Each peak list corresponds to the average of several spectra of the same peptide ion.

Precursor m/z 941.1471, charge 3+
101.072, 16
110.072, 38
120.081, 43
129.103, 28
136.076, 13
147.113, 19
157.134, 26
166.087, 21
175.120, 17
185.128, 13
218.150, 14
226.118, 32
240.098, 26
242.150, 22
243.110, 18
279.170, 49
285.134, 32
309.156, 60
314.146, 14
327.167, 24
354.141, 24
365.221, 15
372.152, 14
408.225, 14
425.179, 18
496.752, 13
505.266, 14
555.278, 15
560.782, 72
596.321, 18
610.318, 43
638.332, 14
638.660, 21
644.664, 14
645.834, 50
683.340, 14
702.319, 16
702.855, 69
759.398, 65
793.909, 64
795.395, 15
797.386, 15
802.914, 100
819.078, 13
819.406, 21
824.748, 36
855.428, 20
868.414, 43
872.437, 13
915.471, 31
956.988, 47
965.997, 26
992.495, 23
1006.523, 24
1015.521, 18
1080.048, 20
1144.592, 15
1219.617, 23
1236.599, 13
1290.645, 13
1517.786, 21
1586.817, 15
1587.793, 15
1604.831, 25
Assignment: LQEHFTVHQVANLSPQTVEQNAAIF (confidence 99%)
Mods: none
Molecular formula: C126H193N35O39
Annotation: 101.072 immonium Q | 110.072 immonium H | 120.081 immonium F | 157.134 internal AI-CO | 166.087 y_1 | 185.128 internal AI | 226.118 internal PQ | 242.150 b_2 | 243.110 internal QN | 279.170 y_2 | 285.134 internal HF | 309.156 internal PQT-H2O | 314.146 internal QNA | 327.167 internal PQT | 354.141 internal EQN-H2O | 372.152 internal EQN | 496.752 b_8^2 | 555.278 internal PQTVE | 560.782 b_9^2 | 610.318 b_10^2 | 645.834 b_11^2 | 683.340 internal PQTVEQ | 702.855 b_12^2 | 759.398 b_13^2 | 793.909 b_14-H2O^2 | 802.914 b_14^2 | 855.428 b_7 | 915.471 b_16^2 | 956.988 b_17-H2O^2 | 965.997 b_17^2 | 992.495 b_8 | 1006.523 b_18-H2O^2 | 1015.521 b_18^2 | 1080.048 b_19^2 | 1219.617 b_10 | 1517.786 b_13 | 1586.817 b_14-H2O | 1587.793 b_14-NH3 | 1604.831 b_14

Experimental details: The sample was obtained from Escherichia coli. The spectra were recorded with HCD fragmentation.